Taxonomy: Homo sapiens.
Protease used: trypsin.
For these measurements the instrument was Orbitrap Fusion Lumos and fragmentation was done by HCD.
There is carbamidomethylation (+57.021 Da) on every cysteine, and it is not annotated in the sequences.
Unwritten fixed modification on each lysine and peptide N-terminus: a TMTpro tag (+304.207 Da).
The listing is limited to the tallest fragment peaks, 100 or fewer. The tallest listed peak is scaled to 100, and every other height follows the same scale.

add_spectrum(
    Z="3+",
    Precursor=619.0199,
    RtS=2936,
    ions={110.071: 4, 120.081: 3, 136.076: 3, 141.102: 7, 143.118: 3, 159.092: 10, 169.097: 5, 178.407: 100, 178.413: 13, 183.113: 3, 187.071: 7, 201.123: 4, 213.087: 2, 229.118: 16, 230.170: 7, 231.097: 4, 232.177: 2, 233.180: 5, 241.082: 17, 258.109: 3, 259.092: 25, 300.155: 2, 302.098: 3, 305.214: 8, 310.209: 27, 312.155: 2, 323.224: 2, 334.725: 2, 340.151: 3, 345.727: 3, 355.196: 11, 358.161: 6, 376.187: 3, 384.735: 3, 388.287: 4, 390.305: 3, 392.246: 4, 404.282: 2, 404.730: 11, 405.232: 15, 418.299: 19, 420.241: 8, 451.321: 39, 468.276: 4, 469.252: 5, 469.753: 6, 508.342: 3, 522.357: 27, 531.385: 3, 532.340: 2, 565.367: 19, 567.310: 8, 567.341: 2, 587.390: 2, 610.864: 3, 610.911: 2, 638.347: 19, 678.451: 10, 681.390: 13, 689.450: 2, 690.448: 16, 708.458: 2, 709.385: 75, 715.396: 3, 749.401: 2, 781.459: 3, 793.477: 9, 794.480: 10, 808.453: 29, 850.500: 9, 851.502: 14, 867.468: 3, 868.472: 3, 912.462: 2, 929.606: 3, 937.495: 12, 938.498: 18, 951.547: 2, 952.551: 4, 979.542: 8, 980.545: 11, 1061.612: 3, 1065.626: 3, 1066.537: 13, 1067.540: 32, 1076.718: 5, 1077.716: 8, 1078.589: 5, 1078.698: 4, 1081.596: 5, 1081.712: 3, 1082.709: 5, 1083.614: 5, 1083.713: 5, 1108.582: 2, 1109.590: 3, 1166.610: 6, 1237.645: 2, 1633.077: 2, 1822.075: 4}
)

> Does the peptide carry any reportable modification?
None.

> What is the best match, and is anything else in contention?
1) DFAAVEEVAPAK: very strong

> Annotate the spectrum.
120.08 immonium F, 300.16 int(AVE), 305.21 whole tag, 310.21 y3++, 340.15 int(VEE-H2O), 345.73 y4++, 358.16 int(VEE), 392.25 a1, 420.24 b1, 451.32 y1, 522.36 y2, 567.31 b2, 638.35 b3, 681.39 a4, 690.45 y4, 709.39 b4, 808.45 b5, 937.50 b6, 1066.54 b7